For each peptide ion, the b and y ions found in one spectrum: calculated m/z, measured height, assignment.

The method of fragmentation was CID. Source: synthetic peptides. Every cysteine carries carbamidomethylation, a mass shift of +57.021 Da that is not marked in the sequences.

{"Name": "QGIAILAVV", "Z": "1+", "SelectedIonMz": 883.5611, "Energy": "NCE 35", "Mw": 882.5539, "peaks": [[370.2085, 30, "b4"], [483.2926, 90, "b5"], [514.3599, 20, "y5"], [596.3766, 140, "b6"], [667.4138, 320, "b7"], [766.4822, 1000, "b8"]]}

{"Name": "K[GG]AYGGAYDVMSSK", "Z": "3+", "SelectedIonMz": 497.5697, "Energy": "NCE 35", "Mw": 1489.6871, "peaks": [[147.1128, 10, "y1"], [234.1448, 60, "y2"], [276.1465, 50, "y5(2+)"], [314.1823, 80, "b2"], [321.1768, 370, "y3"], [331.6665, 240, "b6(2+)"], [333.6600, 110, "y6(2+)"], [413.1981, 520, "b7(2+)"], [415.1917, 1000, "y7(2+)"], [450.7102, 70, "y8(2+)"], [452.2173, 850, "y4"], [470.7116, 710, "b8(2+)"], [477.2456, 190, "b3"], [479.2209, 160, "y9(2+)"], [507.7317, 20, "y10(2+)"], [520.2458, 530, "b9(2+)"], [534.2671, 40, "b4"], [551.2858, 470, "y5"], [585.7661, 260, "b10(2+)"], [589.2634, 60, "y11(2+)"], [591.2885, 200, "b5"], [624.7819, 20, "y12(2+)"], [629.2820, 160, "b11(2+)"], [662.3256, 840, "b6"], [666.3127, 950, "y6"], [672.7981, 40, "b12(2+)"], [825.3890, 100, "b7"], [829.3760, 210, "y7"], [940.4159, 120, "b8"], [1039.4844, 20, "b9"]]}

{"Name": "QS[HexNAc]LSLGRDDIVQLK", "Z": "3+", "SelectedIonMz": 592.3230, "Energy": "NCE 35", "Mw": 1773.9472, "peaks": [[260.1969, 60, "y2"], [300.7076, 30, "y5(2+)"], [388.2554, 190, "y3"], [415.7346, 80, "y7(2+)"], [419.1772, 80, "b2"], [473.2536, 50, "b7(2+)"], [487.3239, 170, "y4"], [493.7851, 120, "y8(2+)"], [522.2958, 1000, "y9(2+)"], [530.7671, 30, "b8(2+)"], [532.2613, 10, "b3"], [578.8379, 410, "y10(2+)"], [588.2806, 30, "b9(2+)"], [600.4079, 300, "y5"], [622.3539, 580, "y11(2+)"], [678.8959, 400, "y12(2+)"], [715.4349, 80, "y6"], [758.3861, 40, "b12(2+)"], [789.3989, 70, "b6"], [814.9282, 70, "b13(2+)"], [823.9516, 80, "y13(2+)"], [830.4618, 20, "y7"], [1175.5538, 10, "b9"]]}

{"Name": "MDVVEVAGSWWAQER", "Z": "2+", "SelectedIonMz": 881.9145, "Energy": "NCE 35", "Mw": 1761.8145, "peaks": [[304.1616, 60, "y2"], [346.1431, 60, "b3"], [432.2201, 170, "y3"], [445.2115, 50, "b4"], [481.7276, 10, "y7(2+)"], [503.2572, 330, "y4"], [574.2542, 140, "b5"], [595.2911, 30, "y10(2+)"], [673.3225, 220, "b6"], [689.3365, 480, "y5"], [709.3466, 40, "y12(2+)"], [744.3597, 400, "b7"], [758.8808, 30, "y13(2+)"], [801.3811, 190, "b8"], [816.3943, 20, "y14(2+)"], [875.4158, 250, "y6"], [888.4131, 20, "b9"], [962.4479, 330, "y7"], [1019.4694, 1000, "y8"], [1074.4924, 150, "b10"], [1090.5065, 620, "y9"], [1189.5748, 260, "y10"], [1260.5718, 230, "b11"], [1318.6174, 170, "y11"], [1331.6089, 160, "b12"], [1417.6859, 30, "y12"], [1459.6675, 90, "b13"], [1588.7101, 50, "b14"]]}

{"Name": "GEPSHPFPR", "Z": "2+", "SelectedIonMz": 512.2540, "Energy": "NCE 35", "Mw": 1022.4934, "peaks": [[187.0713, 10, "b2"], [272.1717, 30, "y2"], [327.1795, 90, "y5(2+)"], [371.1561, 10, "b4"], [419.2401, 1000, "y3"], [516.2929, 100, "y4"], [653.3518, 50, "y5"], [740.3839, 20, "y6"], [752.3362, 20, "b7"], [837.4366, 110, "y7"]]}

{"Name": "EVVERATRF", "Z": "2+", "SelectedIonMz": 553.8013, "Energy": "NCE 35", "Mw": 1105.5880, "peaks": [[166.0863, 36, "y1"], [229.1183, 107, "b2"], [322.1874, 71, "y2"], [325.6903, 464, "y5(2+)"], [423.2350, 107, "y3"], [439.7458, 71, "y7(2+)"], [457.2293, 250, "b4"], [471.2618, 1000, "b8(2+)"], [489.2800, 679, "y8(2+)"], [494.2722, 179, "y4"], [613.3304, 71, "b5"], [785.4152, 36, "b7"]]}